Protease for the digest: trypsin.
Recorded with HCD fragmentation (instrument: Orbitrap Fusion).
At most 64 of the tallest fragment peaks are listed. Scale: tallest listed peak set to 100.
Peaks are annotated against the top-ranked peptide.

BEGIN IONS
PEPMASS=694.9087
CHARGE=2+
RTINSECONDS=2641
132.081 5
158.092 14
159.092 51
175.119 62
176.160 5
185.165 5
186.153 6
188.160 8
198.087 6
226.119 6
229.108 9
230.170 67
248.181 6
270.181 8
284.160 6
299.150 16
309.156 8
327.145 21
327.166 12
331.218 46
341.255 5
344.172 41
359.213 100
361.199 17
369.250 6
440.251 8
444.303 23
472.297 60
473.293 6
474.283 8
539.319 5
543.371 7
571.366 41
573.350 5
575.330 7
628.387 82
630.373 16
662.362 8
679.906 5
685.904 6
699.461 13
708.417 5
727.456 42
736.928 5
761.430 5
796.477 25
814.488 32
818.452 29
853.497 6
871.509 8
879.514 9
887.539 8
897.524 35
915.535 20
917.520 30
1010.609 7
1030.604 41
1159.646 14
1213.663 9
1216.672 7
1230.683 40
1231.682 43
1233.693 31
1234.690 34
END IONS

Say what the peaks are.
y1-NH3	158.092
imm W	159.092
y1	175.119
intact tag	230.170
internal IVG	270.181
a1	331.218
y2-NH3	344.172
b1	359.213
y2	361.199
internal IVGV	369.250
a2	444.303
b2	472.297
y3	474.283
a3	543.371
b3	571.366
y4	575.330
b4	628.387
y5	662.362
parent-H2O++	685.904
a5	699.461
b5	727.456
y6	761.430
b6-H2O	796.477
b6	814.488
y7	818.452
a7	887.539
b7-H2O	897.524
b7	915.535
y8	917.520
b8-H2O	1010.609
y9	1030.604

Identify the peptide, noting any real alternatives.
* (+229.16)-EIVGVSTIWR, 99%

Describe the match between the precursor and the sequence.
We calculate m/z 694.9086, so the error is +0.1 ppm.

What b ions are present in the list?
b1, b2, b3, b4, b5, b6 and b7.

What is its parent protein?
Acyl-CoA thioesterase 9 (Acot9, F7ETS0), residues 45 to 54.

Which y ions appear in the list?
y1, y2, y3, y4, y5, y6, y7, y8 and y9.